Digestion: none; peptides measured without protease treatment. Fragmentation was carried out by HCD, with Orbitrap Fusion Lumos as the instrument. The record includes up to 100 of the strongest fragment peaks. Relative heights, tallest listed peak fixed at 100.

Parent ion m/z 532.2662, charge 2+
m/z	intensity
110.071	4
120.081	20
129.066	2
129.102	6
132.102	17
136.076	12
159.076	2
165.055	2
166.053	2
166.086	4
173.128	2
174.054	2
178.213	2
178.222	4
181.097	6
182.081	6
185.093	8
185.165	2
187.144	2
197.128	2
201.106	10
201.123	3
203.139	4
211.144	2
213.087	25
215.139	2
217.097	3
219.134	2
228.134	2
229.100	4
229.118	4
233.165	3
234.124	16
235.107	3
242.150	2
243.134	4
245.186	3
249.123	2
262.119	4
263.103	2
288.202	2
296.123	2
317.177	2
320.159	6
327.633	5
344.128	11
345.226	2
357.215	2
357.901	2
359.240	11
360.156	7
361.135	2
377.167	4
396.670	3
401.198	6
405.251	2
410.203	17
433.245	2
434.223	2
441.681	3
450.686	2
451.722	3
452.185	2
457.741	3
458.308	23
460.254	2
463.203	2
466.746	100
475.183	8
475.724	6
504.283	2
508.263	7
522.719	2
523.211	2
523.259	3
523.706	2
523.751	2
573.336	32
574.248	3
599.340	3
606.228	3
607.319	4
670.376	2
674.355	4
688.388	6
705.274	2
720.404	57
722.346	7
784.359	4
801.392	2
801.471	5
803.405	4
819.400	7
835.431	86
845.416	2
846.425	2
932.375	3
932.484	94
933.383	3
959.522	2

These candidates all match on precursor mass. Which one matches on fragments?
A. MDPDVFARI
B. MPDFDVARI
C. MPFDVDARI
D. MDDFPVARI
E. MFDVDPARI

B.

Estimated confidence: 99%
Fragment ions:
- imm. F, 120.08
- y1, 132.10
- internal-PD-28, 185.09
- a2, 201.11
- internal-PD, 213.09
- b2, 229.10
- internal-DF-28, 235.11
- internal-DF, 263.10
- y2, 288.20
- b3, 344.13
- y3, 359.24
- internal-PDF, 360.16
- y8-18^2+, 457.74
- y4, 458.31
- y8^2+, 466.75
- internal-PDFD, 475.18
- precursor-18^2+, 523.26
- precursor-17^2+, 523.75
- y5, 573.34
- internal-PDFDV, 574.25
- b5, 606.23
- y6, 720.40
- y7, 835.43
- y8, 932.48